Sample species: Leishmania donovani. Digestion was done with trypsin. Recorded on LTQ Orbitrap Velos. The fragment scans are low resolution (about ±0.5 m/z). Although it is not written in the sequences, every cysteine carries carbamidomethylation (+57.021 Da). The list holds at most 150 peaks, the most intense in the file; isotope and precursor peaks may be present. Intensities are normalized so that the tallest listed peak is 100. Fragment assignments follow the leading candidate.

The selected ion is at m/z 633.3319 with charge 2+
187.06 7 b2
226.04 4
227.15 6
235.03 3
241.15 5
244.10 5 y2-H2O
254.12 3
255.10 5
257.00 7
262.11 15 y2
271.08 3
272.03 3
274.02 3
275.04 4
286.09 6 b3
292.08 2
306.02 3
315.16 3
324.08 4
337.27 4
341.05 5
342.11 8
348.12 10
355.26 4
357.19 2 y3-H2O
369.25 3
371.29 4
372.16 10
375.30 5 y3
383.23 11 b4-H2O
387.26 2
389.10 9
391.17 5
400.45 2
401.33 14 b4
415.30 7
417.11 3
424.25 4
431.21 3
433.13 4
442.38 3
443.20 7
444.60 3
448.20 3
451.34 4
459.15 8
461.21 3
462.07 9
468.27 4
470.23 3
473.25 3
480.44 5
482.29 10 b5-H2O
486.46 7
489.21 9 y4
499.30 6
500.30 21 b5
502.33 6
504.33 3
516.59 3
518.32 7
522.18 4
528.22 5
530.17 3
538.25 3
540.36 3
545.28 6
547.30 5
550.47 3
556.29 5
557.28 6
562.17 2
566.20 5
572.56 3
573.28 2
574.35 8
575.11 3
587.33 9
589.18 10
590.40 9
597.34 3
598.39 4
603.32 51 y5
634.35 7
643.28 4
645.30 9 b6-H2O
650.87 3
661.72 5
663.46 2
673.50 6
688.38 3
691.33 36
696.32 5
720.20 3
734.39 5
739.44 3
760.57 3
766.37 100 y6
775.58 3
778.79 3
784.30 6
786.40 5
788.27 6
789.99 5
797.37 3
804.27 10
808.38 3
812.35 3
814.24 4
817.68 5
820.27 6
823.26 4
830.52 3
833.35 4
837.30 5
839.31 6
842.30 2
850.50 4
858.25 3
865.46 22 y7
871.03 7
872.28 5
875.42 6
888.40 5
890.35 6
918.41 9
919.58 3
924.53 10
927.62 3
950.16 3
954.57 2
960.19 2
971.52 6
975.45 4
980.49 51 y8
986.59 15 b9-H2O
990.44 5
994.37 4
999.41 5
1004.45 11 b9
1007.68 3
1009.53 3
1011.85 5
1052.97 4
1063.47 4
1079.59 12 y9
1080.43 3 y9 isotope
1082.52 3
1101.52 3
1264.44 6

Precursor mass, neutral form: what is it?
The m/z less the proton mass (1.00728), all multiplied by 2, is 1264.649 Da.

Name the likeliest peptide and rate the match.
SVVDVYNNLSR - 99%

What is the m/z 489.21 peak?
Peak m/z 489.21 -> y4: the last 4 residues (NLSR), charge 1+.

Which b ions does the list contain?
b2, b3, b4, b5 and b9.

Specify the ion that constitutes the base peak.
m/z 766.37 is due to y6, that is, the last 6 residues (YNNLSR), charge 1+.